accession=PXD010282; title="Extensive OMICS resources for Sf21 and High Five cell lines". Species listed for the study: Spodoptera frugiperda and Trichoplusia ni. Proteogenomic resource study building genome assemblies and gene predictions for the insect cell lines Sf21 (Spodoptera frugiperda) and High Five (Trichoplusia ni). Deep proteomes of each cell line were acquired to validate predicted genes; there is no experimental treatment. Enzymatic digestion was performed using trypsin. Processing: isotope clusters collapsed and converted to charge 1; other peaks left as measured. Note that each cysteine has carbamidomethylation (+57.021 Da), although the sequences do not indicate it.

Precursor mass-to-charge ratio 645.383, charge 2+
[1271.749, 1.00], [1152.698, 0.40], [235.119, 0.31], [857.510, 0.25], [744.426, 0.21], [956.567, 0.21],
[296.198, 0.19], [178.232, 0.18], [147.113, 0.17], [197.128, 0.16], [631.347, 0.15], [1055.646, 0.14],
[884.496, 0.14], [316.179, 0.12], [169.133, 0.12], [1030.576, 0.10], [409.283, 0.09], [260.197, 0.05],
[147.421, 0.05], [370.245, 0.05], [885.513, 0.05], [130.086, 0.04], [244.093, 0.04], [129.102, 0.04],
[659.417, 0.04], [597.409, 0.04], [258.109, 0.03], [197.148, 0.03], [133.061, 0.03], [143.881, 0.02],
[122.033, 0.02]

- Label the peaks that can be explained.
  y1+	147.113
y2+	260.197
y6+	631.347
y7+	744.426
y8+	857.510
y10+	1055.646
y11+	1152.698
b2+	235.119
b10+	1030.576
y1-H2O+	129.102
y1-NH3+	130.086
y3-H2O+	370.245
b9-H2O+	884.496
int(PV-CO)	169.133
int(PV)	197.128
int(DQ)	244.093
int(PVV)	296.198
int(PVVI)	409.283

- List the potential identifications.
  HPVVILGADQLK
Match probability: 0.99